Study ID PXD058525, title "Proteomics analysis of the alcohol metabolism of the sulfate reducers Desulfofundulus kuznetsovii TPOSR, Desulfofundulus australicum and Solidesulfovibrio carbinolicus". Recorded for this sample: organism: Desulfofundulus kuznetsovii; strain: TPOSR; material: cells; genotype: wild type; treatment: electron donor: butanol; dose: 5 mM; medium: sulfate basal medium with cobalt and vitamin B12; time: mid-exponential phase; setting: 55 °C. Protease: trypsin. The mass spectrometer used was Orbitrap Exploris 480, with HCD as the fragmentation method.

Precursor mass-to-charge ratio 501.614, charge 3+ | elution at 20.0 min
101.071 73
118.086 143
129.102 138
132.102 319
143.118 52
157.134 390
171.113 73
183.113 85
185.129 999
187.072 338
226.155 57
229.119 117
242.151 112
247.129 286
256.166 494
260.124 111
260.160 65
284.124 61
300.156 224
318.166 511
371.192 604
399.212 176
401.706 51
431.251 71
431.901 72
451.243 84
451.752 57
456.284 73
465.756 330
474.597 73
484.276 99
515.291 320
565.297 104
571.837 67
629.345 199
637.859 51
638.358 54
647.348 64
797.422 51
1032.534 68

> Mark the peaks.
y1 = 118.086, b2 = 226.155, b8++ = 465.756, b9++ = 515.291, b10++ = 571.837, b11++ = 629.345, y2-NH3 = 229.119, Q immonium = 101.071

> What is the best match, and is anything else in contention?
KPPIIDHEVIDQV
Reliability: 0.99
Close rivals: none in contention

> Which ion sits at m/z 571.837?
It is b10++ at m/z 571.837: the first 10 residues (KPPIIDHEVI), charge 2+.

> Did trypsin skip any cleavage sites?
Missed cleavages: none.